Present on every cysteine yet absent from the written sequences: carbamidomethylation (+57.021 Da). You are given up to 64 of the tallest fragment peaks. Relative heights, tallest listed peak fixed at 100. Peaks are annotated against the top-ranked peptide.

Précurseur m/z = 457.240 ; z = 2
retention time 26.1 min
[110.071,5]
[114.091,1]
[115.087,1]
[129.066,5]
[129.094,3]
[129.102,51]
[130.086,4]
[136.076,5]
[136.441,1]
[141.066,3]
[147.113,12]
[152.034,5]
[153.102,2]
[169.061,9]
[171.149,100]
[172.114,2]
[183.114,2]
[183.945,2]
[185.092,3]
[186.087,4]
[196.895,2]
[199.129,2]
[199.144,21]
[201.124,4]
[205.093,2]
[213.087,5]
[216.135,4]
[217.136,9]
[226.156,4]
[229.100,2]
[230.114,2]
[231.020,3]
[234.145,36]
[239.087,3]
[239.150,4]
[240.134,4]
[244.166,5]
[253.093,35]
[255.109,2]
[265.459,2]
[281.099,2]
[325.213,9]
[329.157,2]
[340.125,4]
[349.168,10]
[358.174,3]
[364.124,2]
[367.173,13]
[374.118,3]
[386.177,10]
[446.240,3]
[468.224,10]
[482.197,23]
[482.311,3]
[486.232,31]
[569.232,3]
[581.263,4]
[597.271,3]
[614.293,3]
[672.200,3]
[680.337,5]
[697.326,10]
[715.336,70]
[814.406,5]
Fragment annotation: y1 +K = 147.113; y2 +S = 234.145; y3 +D = 349.168; y4 +H = 486.232; y5 +Q = 614.293; y6 +T = 715.336; y6(2+) = 358.174; y7 +V = 814.406; b2 +VV = 199.144; b6 = 680.337; y1-H2O = 129.102; y1-NH3 = 130.086; y2-H2O = 216.135; y4-H2O = 468.224; y6-H2O = 697.326; a2 = 171.149; int. VT-H2O = 183.114; int. VT = 201.124; int. TQ = 230.114; int. HD = 253.093; int. HDS = 340.125; int. TQH = 367.173; int. TQHD = 482.197; imm(H) = 110.071
Sequences that fit: {"VVTQHDSK": 0.99}
Bonds covered: 7 of 7
From protein: Tyrosine--tRNA ligase, cytoplasmic (YARS1, P54577)
Species: Homo sapiens
Order not shown by the fragments: none

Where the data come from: The sample material stems from Homo sapiens. For these spectra the fragmentation method was HCD.